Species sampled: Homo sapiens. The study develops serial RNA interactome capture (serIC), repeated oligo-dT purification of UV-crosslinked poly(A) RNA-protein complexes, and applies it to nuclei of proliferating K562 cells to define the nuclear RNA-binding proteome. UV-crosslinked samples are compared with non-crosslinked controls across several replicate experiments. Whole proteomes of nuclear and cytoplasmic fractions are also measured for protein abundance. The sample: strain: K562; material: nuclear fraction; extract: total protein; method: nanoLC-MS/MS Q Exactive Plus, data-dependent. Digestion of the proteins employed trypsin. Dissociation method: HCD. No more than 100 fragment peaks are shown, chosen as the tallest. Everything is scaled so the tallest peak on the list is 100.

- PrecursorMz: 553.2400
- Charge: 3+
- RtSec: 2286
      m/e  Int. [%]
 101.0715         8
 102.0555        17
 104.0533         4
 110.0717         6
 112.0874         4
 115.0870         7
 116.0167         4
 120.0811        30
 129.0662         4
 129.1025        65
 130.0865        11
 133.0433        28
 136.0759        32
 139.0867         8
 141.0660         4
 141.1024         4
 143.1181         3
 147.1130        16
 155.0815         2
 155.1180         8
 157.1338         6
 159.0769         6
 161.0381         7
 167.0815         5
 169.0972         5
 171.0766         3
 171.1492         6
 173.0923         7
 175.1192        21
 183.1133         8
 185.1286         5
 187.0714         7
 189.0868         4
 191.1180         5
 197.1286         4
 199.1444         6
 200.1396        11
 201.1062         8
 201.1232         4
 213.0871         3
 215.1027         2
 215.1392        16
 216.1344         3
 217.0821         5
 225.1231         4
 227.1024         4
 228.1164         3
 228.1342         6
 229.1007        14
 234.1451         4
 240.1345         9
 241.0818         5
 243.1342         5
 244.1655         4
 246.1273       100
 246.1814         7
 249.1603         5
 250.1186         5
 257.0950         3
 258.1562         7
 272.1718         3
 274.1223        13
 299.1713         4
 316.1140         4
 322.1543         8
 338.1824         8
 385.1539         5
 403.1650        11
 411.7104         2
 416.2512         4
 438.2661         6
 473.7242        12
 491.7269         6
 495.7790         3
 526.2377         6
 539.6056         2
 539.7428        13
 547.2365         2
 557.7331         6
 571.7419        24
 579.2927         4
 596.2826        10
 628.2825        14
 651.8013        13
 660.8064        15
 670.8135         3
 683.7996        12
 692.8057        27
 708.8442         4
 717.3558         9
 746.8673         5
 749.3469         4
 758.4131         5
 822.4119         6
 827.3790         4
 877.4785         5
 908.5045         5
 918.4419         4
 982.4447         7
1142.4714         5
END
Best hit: C(cam)IELC(cam)C(cam)GSVKEM(ox)R
Match probability: 90%
PTMs: carbamidomethylation on C1, carbamidomethylation on C5, carbamidomethylation on C6 and oxidation on M12
Mass error: -6.6 ppm
Share of listed intensity explained: 41%
Backbone bonds with an ion: 9 of 12
Protein's organism: Homo sapiens
Measured neutral mass: 1656.698 Da
Residues whose order the peaks leave open: G7-V9, K10-E11
Ion assignments: 246.1273 = a2+, 133.0433 = a1+, 692.8057 = y11++, 571.7419 = y9++, 175.1192 = y1+, 102.0555 = E immonium, 660.8064 = y11-CH4SO++, 628.2825 = y10++, 539.7428 = y9-CH4SO++, 274.1223 = b2+, 683.7996 = y11-H2O++, 403.1650 = b3+, 596.2826 = y10-CH4SO++, 322.1543 = y2+, 982.4447 = y8+, 258.1562 = y2-CH4SO+, 491.7269 = y8++, 822.4119 = y7+, 385.1539 = b3-H2O+, 758.4131 = y7-CH4SO+, 1142.4714 = y9+, 579.2927 = y4+, 749.3469 = y12++, 104.0533 = M immonium, 918.4419 = y8-CH4SO+, 112.0874 = R-NH3 immonium, 411.7104 = y7++, 547.2365 = parent-H2O+++